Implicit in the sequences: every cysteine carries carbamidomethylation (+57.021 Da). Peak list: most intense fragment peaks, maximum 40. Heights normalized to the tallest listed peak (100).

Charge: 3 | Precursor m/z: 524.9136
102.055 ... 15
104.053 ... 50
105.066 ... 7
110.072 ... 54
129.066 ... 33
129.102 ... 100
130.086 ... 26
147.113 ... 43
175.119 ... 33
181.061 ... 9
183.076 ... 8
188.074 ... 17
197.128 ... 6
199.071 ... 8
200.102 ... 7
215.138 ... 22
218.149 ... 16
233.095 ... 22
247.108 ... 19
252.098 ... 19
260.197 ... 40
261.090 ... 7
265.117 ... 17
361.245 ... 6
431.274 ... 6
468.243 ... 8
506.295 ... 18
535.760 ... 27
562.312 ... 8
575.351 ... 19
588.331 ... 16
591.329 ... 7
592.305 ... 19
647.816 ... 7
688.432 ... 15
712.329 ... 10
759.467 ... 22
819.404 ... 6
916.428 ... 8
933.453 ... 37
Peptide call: MEELHNQEMQKR [99%]
Modifications: none | Molecular formula: C63H105N21O22S2 | Calculated monoisotopic mass: 1571.7184 Da | Matched intensity: 37% | Bonds covered: 8 of 11 | Organism: Homo sapiens | Precursor neutral mass: 1571.719 Da | Order not fixed by the main ion series: M1-E2, Q7-E8, Q10-K11
Annotated peaks:
102.055,imm. E
104.053,imm. M
110.072,imm. H
175.119,y1
233.095,a2
261.090,b2
431.274,y3
535.760,y8^2
562.312,y4
592.305,y9^2
647.816,y10-H2O^2
819.404,y6
916.428,y7-NH3
933.453,y7

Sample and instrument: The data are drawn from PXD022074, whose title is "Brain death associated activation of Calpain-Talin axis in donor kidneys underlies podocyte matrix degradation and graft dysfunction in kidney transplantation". This sample is of Homo sapiens origin. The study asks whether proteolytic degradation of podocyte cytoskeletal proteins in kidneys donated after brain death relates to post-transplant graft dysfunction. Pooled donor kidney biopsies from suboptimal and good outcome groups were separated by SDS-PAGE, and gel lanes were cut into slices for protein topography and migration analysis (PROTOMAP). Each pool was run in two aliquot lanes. Sample details: run type: fraction series; material: kidney cortex biopsy, pooled; fraction: gel slice 08. Peptides were produced with trypsin as the protease. Measurements were performed with Q Exactive HF as the instrument.